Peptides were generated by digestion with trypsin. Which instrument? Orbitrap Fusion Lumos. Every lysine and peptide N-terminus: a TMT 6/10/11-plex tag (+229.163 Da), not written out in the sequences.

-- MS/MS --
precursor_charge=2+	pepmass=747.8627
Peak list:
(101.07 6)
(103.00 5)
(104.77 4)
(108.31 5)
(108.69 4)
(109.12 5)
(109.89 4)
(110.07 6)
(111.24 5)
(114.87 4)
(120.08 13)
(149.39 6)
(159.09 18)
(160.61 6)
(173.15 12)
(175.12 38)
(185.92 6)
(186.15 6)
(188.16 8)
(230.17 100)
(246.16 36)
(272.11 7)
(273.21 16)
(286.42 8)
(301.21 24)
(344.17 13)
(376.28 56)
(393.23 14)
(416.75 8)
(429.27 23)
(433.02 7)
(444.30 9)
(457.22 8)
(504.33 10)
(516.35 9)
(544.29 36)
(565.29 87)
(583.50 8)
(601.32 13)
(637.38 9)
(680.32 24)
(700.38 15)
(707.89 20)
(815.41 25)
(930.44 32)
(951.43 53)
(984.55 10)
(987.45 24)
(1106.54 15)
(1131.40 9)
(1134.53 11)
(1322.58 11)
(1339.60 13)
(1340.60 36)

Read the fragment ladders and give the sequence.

The precursor, m/z 747.8627 with charge state 2+, has neutral mass 1493.711 Da.

Take water plus a proton (19.018) as the start and read the y series from the C-terminus:
y1 175.12: +156.10 = R
y 565.29: +390.17 = unidentified residues
y 680.32: +115.03 = D
y 951.43: +271.11 = tentatively D + R, order unknown
From the end of the y ladder to the whole peptide (MH+): 543.29 = tentatively Q + W, after taking off the terminal +229.16, order unknown

b series from the N-terminal end, starting value H+ (1.007):
b1 301.21: +300.20 = A with the terminal +229.16
b2 429.27: +128.06 = Q
b3 544.29: +115.02 = D
b4 601.32: +57.03 = G
b5 700.38: +99.06 = V
b6 815.41: +115.03 = D
b7 930.44: +115.03 = D
b8 987.45: +57.01 = G
b9 1134.53: +147.08 = F
Gap from the last b ion to MH+ - H2O: 342.18 = tentatively R + W, order unknown

Joining the ladders at b 1134.53 and y 175.12: 186.08 = W

The matched peptide is AQDGVDDGFWR, calculated mass 1493.710 Da.

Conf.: high, 99%
Interpreted peaks: 230.17 -> whole tag, 565.29 -> y4, 951.43 -> y8, 175.12 -> y1, 544.29 -> b3, 930.44 -> b7, 815.41 -> b6, 987.45 -> b8, 680.32 -> y5, 301.21 -> b1, 429.27 -> b2, 159.09 -> W immonium, 273.21 -> a1, 1106.54 -> a9, 700.38 -> b5, 601.32 -> b4, 344.17 -> y2-NH3, 120.08 -> F immonium, 1134.53 -> b9, 101.07 -> Q immonium